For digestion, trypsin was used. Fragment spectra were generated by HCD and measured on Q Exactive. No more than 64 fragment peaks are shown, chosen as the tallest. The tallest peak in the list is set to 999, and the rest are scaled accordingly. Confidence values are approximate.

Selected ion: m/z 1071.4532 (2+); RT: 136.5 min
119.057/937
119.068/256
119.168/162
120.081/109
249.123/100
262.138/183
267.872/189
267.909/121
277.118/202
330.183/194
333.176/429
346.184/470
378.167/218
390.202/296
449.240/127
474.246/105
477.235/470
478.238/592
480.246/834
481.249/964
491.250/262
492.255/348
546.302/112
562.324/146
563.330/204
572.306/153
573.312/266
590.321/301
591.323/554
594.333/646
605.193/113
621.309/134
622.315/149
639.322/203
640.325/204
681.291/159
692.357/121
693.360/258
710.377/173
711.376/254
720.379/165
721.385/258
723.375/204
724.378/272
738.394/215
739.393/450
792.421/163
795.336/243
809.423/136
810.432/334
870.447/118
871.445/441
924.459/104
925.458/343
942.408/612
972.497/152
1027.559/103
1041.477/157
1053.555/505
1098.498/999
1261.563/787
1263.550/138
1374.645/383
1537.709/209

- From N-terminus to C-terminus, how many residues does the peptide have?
  18 residues in total.

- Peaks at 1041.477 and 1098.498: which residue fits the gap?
  Measured gap 57.021 versus residue mass 57.021: a match to glycine (G).

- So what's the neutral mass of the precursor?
  It is 2140.892 Da, since (m/z − 1.00728) × 2 gives that value.

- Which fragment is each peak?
  y10 (1098.498), y11 (1261.563), y8 (942.408), y3 (346.184), y12 (1374.645), y7 (795.336), y13 (1537.709), y6 (681.291), y9 (1041.477), b5 (605.193), immonium F (120.081)

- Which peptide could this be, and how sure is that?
  * SENNC(cam)YLYGVFNGYDGNR, probability 99%

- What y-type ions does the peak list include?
  y3, y6, y7, y8, y9, y10, y11, y12 and y13.

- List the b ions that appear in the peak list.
  b5.

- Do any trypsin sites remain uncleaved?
  Zero.

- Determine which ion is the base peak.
  Assignment for m/z 1098.498: y10, i.e. the last 10 residues (GVFNGYDGNR), charge 1+.